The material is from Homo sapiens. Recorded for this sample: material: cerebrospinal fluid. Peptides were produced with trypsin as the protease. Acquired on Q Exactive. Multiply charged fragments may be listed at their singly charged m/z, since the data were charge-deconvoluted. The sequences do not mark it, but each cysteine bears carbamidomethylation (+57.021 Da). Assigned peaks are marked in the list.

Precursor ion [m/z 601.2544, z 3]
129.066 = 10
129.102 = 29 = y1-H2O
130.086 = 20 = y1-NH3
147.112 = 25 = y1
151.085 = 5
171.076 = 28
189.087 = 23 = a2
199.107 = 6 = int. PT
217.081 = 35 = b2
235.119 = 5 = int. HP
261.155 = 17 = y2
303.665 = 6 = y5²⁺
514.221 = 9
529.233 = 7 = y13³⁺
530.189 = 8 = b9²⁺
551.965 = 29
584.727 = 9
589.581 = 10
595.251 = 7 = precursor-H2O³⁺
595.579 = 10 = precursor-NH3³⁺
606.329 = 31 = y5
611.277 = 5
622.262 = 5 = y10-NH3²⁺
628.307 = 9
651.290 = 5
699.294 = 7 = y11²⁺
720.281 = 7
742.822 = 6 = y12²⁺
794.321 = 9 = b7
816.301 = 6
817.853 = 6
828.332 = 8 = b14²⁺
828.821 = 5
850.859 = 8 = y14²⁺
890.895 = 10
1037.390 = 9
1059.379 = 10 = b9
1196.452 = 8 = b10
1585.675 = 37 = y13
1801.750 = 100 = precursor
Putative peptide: TDTSHHDQDHPTFNK and a sodium ion in place of a proton (+21.982 Da), position not fixed by the fragments (prob. 90%)
Protein's organism: Homo sapiens; Measured neutral mass: 1800.741 Da